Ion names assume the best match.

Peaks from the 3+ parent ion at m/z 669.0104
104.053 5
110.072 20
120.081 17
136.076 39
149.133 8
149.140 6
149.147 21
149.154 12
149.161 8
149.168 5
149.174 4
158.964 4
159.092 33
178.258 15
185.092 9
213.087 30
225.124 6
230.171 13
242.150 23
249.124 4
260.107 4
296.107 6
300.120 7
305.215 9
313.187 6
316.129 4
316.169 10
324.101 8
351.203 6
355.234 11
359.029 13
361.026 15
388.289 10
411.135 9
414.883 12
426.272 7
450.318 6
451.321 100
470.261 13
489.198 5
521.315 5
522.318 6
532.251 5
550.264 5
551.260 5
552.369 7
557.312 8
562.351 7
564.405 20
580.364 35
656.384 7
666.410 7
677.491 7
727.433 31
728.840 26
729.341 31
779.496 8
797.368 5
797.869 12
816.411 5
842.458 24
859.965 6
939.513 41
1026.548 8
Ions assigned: y1 at 451.321, y2 at 580.364, y3 at 727.433, y4 at 842.458, y5 at 939.513, y5(2+) at 470.261, y6 at 1026.548, b2 at 242.150, b3 at 355.234, b4 at 426.272, b5 at 557.312, b6 at 656.384, b7 at 816.411, y2-H2O at 562.351, b2-NH3 at 225.124, int. SP at 185.092, int. PD at 213.087, int. VC[+57.0215] at 260.107, int. C[+57.0215]Y-CO at 296.107, int. SPD at 300.120, int. QLA at 313.187, int. LAM at 316.169, int. C[+57.0215]Y at 324.101, int. C[+57.0215]YS at 411.135, int. PDFE at 489.198, immonium M at 104.053, immonium F at 120.081, immonium Y at 136.076, cleaved tag at 305.215
Best candidate: IQLAMVC[+57.0215]YSPDFEK[+304.2071]
Estimated confidence: confident
Could also be: nothing close
Calculated monoisotopic mass: 2004.0021 Da; Share of listed intensity explained: 56%; Cleavages seen: 12 of 13; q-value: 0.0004; Organism: Mus musculus; Precursor neutral mass: 2004.009 Da; Residues the ladder does not order: I1-Q2

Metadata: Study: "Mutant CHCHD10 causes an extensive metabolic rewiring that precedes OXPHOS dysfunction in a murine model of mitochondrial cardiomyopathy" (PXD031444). The sample derives from Mus musculus. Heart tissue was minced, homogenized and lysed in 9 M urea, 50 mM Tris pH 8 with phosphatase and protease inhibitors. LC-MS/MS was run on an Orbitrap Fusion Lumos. Conditions of this sample: material: heart. The proteins had been digested by trypsin. Data were collected with HCD fragmentation on Orbitrap Fusion Lumos.